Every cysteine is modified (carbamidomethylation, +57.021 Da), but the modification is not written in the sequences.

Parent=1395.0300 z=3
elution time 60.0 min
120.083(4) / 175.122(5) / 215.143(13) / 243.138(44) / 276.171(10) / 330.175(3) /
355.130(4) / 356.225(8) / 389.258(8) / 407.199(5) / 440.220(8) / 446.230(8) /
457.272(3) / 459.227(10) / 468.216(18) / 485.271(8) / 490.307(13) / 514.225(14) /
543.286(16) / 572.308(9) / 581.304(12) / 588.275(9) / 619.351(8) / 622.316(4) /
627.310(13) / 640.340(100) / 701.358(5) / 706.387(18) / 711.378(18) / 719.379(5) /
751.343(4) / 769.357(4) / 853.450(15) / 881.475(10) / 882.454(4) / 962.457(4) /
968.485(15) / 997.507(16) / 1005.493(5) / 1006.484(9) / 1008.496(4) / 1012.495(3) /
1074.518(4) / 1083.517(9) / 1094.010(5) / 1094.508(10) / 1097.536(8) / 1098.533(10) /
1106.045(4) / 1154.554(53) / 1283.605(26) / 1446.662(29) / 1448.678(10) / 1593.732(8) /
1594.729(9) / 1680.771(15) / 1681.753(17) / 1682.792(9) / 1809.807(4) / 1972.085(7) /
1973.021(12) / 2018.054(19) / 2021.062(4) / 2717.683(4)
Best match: [Carbamyl]-REVEKAKRALSSQHQARIEIESFYEGEDFSETLTR
Chance of being right: 90%
Precursor error: -1.2 ppm; Bond coverage: 15 of 34; Organism: Homo sapiens; Observed mass: 4182.068 Da
Annotated peaks:
ion	m/z
imm(F)	120.083
y1	175.122
y2	276.171
int(IEI)	356.225
y3	389.258
int(IEIE)	485.271
y4	490.307
y5	619.351
y6	706.387
y7	853.450
y8	968.485
y9	1097.536
y9 isotope	1098.533
y10	1154.554
y11	1283.605
y12	1446.662
y13	1593.732
y13 isotope	1594.729
y14	1680.771
y15	1809.807

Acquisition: The analysed material came from Homo sapiens. Protease used: trypsin. Fragmentation method: HCD.